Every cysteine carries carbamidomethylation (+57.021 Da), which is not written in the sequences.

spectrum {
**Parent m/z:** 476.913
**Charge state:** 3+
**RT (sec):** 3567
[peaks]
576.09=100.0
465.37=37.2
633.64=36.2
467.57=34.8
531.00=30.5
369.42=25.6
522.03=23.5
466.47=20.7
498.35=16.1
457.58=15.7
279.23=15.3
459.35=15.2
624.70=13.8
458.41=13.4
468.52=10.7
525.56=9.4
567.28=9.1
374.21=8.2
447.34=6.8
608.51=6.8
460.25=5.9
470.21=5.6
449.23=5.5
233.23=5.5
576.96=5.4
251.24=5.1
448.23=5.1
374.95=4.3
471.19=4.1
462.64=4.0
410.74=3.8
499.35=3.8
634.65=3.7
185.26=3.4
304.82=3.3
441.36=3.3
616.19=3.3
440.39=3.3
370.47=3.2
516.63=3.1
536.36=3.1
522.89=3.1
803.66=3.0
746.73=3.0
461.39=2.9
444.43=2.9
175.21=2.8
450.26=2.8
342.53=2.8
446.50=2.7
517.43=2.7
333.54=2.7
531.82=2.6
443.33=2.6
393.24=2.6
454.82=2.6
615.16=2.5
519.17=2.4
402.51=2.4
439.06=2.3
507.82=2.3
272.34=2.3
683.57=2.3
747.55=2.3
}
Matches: {"YN[Deamidated]TRPLGQEPPR": "95%"}
Mods: deamidation on N2
Calculated mass: 1427.7157 Da
Bond coverage: 10 of 11
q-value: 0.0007
Protein: Latent-transforming growth factor beta-binding protein 4 (LTBP4, Q8N2S1)
Fragment ions: 175.21 -> y1 | 251.24 -> a2 | 272.34 -> y2 | 279.23 -> b2 | 369.42 -> y3 | 370.47 -> y3 13C | 457.58 -> b8-H2O++ | 498.35 -> y4 | 499.35 -> y4 13C | 522.03 -> b9-H2O++ | 525.56 -> y9++ | 531.00 -> b9++ | 536.36 -> b4 | 576.09 -> y10++ | 624.70 -> y11-H2O++ | 633.64 -> y11++ | 683.57 -> y6 | 803.66 -> b7

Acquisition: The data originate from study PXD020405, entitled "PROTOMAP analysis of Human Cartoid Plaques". Biological source: Homo sapiens. Sample conditions: material: carotid atherosclerotic plaque tissue; clinical group: carotid atherosclerosis; method: SDS-PAGE in-gel tryptic digest, label-free LC-MS/MS; fraction: gel band 2. The peptides result from digestion with trypsin. Precursors were fragmented using CID. Fragments were measured at unit resolution, so match them within 0.5 m/z.